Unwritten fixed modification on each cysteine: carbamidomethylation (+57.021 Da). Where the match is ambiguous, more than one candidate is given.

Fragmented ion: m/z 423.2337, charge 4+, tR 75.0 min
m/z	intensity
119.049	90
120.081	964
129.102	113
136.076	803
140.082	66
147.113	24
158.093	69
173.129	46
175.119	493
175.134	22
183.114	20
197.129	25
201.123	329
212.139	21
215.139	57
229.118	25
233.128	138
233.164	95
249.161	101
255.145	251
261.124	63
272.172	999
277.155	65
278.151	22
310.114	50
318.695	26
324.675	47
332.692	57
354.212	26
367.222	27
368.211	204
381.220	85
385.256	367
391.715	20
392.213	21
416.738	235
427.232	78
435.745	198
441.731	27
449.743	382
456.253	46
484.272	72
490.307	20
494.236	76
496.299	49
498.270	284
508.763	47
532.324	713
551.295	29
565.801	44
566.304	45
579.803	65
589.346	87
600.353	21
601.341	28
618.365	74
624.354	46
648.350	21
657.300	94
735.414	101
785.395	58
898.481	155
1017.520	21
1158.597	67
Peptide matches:
1) LKDGHLAYPYFIPR (confidence 0.99)
Modified residues: none; Calculated monoisotopic mass: 1688.9039 Da; Cleavages seen: 9 of 13; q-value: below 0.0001; Measured neutral mass: 1688.906 Da
Annotation: Imm-F at 120.081; Imm-Y at 136.076; y1-NH3+ at 158.093; y1+ at 175.119; YP-CO internal at 233.128; y2-NH3+ at 255.145; YP internal at 261.124; y2+ at 272.172; DGH internal at 310.114; b6++ at 332.692; b7++ at 368.211; y3+ at 385.256; b8++ at 449.743; b9++ at 498.270; y4+ at 532.324; b5+ at 551.295; b10++ at 579.803; b7+ at 735.414; b8+ at 898.481; b10+ at 1158.597

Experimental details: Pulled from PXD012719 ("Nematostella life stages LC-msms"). The sample analysed here came from Nematostella vectensis. The protease here was trypsin. The instrument in this experiment was Q Exactive; ions were fragmented by HCD.